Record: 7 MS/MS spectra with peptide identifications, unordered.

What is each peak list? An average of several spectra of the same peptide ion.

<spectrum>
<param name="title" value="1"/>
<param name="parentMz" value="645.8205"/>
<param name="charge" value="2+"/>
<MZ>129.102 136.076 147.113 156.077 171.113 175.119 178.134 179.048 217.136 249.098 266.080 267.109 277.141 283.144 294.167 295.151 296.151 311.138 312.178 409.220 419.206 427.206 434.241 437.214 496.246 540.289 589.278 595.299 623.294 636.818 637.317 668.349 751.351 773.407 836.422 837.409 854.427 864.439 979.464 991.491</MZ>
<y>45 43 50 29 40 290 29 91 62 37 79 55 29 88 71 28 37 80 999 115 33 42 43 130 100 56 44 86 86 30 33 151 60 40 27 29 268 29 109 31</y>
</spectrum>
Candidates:
1) LGEHWQLDHR [0.99]
Taxon: Escherichia coli; Residues whose order the peaks leave open: none
Fragment assignments: b(2) = 171.113 | y(1) = 175.119 | internal EH-H2O = 249.098 | internal EH = 267.109 | y(2)-H2O = 294.167 | y(2)-NH3 = 295.151 | y(2) = 312.178 | a(4) = 409.220 | b(4)-H2O = 419.206 | y(3) = 427.206 | b(4) = 437.214 | y(7)²⁺ = 496.246 | y(4) = 540.289 | y(9)²⁺ = 589.278 | a(5) = 595.299 | b(5) = 623.294 | parent-H2O²⁺ = 636.818 | parent-H2O²⁺ M+1 = 637.317 | y(5) = 668.349 | b(6) = 751.351 | y(6)-H2O = 836.422 | y(6) = 854.427 | b(7) = 864.439 | b(8) = 979.464 | y(7) = 991.491

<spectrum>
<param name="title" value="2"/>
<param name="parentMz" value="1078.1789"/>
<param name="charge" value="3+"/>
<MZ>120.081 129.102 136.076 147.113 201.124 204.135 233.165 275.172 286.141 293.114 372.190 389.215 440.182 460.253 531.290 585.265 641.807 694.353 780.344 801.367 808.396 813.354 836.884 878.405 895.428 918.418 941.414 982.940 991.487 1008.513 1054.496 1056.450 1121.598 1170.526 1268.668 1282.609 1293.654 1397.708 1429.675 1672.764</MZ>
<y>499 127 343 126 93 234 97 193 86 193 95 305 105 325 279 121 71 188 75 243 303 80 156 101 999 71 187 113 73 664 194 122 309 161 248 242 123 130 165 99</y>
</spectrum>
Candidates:
1) LGDFNEHQIDLFGDAYEFLISNYAANAGK [0.99]
Residues whose order the peaks leave open: L1-D3, F4-H7, G13-D14
Fragment assignments: imm F = 120.081 | y(1)-H2O = 129.102 | imm Y = 136.076 | y(1) = 147.113 | internal IS = 201.124 | y(2) = 204.135 | y(3) = 275.172 | b(3) = 286.141 | internal YE = 293.114 | y(4)-NH3 = 372.190 | y(4) = 389.215 | internal YEF = 440.182 | y(5) = 460.253 | y(6) = 531.290 | b(10)²⁺ = 585.265 | b(11)²⁺ = 641.807 | y(7) = 694.353 | b(14)²⁺ = 801.367 | y(8) = 808.396 | b(7) = 813.354 | b(15)²⁺ = 836.884 | y(9)-NH3 = 878.405 | y(9) = 895.428 | b(16)²⁺ = 918.418 | b(8) = 941.414 | b(17)²⁺ = 982.940 | y(10)-NH3 = 991.487 | y(10) = 1008.513 | b(9) = 1054.496 | y(11) = 1121.598 | y(12) = 1268.668 | b(11) = 1282.609 | y(13) = 1397.708 | b(12) = 1429.675 | b(15) = 1672.764

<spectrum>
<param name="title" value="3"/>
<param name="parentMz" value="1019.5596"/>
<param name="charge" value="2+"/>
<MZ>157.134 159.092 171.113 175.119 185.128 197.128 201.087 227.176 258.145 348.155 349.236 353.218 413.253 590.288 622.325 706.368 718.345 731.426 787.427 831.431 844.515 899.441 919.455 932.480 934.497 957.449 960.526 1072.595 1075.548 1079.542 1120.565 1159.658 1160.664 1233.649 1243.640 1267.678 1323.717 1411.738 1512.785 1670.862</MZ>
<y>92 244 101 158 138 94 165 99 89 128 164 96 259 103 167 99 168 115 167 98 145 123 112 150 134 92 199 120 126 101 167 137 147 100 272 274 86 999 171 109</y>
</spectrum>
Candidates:
1) LIWLTPAPAN(deam)NTWTIAVR [0.85]
2) none of these [0.15]
Taxon: Escherichia coli; Residues whose order the peaks leave open: P6-A7, P8-A9, N11-V17
Fragment assignments: internal IA-CO = 157.134 | imm W = 159.092 | internal AV = 171.113 | y(1) = 175.119 | internal IA = 185.128 | b(2) = 227.176 | b(3) = 413.253 | y(11)²⁺ = 622.325 | y(13)²⁺ = 706.368 | y(8) = 960.526 | y(9) = 1075.548 | y(11) = 1243.640 | y(13) = 1411.738 | y(14) = 1512.785

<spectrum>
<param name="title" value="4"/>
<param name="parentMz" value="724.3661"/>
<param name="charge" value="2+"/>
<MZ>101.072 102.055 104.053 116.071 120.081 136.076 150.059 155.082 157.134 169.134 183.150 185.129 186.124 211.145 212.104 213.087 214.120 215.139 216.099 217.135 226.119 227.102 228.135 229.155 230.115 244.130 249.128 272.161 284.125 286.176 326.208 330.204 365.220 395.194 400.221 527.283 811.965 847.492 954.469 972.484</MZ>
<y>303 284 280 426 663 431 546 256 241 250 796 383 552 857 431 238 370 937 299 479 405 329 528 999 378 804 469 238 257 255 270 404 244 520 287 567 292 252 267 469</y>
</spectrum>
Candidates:
1) LASQLSGWELNVM [0.99]
Taxon: Escherichia coli; Residues whose order the peaks leave open: L1-A2, L5-E9, L10-N11
Fragment assignments: imm Q = 101.072 | imm E = 102.055 | imm M = 104.053 | y(1) = 150.059 | a(2) = 157.134 | b(2) = 185.129 | y(2) = 249.128 | b(3) = 272.161 | b(4) = 400.221 | b(9)-H2O = 954.469 | b(9) = 972.484

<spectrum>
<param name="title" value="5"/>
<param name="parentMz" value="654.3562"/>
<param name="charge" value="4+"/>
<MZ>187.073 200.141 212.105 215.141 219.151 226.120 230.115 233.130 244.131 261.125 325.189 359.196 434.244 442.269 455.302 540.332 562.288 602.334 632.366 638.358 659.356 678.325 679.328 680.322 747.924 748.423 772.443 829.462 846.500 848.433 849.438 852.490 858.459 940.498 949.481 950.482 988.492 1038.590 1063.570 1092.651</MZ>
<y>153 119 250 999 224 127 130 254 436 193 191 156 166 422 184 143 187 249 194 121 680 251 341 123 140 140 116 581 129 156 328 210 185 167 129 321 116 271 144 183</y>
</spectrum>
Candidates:
1) KLAEHALEKLTPYYQGIGPAWTK [0.90]
Taxon: Escherichia coli; Residues whose order the peaks leave open: K1-E4, H5-Y13, Y14-Q15, P19-A20, W21-K23
Fragment assignments: internal GPA = 226.120 | internal GIGP = 325.189 | y(3) = 434.244 | b(4) = 442.269 | y(5) = 602.334 | y(6) = 659.356 | b(13)²⁺ = 747.924 | b(13)²⁺ M+1 = 748.423 | y(7) = 772.443 | y(8) = 829.462 | y(9)-NH3 = 940.498

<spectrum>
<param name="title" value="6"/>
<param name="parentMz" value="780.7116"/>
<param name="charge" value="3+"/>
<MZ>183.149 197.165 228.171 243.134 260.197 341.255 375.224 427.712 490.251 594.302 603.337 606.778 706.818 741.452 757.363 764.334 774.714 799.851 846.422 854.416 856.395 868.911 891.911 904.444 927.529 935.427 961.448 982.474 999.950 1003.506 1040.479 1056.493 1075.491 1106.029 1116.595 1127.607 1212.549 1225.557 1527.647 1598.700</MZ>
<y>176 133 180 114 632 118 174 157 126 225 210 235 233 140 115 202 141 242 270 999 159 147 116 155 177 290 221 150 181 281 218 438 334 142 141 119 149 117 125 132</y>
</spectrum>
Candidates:
1) KVLESAIAN(deam)AEHN(deam)DGADIDDLK [0.99]
Taxon: Escherichia coli; Residues whose order the peaks leave open: K1-V2, E4-I7, A8-N13, G15-D17, L21-K22
Fragment assignments: b(2) = 228.171 | y(2) = 260.197 | b(3) = 341.255 | y(3) = 375.224 | y(4) = 490.251 | y(5) = 603.337 | b(7) = 741.452 | parent-H2O³⁺ = 774.714 | y(8) = 846.422 | y(9) = 961.448

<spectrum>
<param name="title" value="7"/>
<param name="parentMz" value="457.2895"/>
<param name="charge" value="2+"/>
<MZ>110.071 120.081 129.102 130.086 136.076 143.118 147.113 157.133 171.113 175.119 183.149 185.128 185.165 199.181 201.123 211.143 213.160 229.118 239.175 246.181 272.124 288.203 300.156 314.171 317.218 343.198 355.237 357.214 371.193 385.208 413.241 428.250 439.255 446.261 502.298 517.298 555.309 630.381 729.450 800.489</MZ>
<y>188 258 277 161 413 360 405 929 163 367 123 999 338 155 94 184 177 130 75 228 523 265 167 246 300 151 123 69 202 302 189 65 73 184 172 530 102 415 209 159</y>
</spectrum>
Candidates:
1) LAVIAEAVK [0.99]
Taxon: Escherichia coli; Residues whose order the peaks leave open: none
Fragment assignments: y(1)-H2O = 129.102 | y(1)-NH3 = 130.086 | internal AV-CO = 143.118 | y(1) = 147.113 | a(2) = 157.133 | internal AV = 171.113 | b(2) = 185.128 | internal VI-CO = 185.165 | internal VI = 213.160 | y(2) = 246.181 | internal AEA = 272.124 | internal EAV = 300.156 | internal IAE = 314.171 | y(3) = 317.218 | internal AVIA = 355.237 | internal AEAV = 371.193 | internal IAEA = 385.208 | internal VIAE = 413.241 | y(4)-H2O = 428.250 | y(4) = 446.261 | y(5) = 517.298 | y(6) = 630.381 | y(7) = 729.450 | y(8) = 800.489

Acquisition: The biological material was derived from Escherichia coli. Method used for fragmentation: HCD.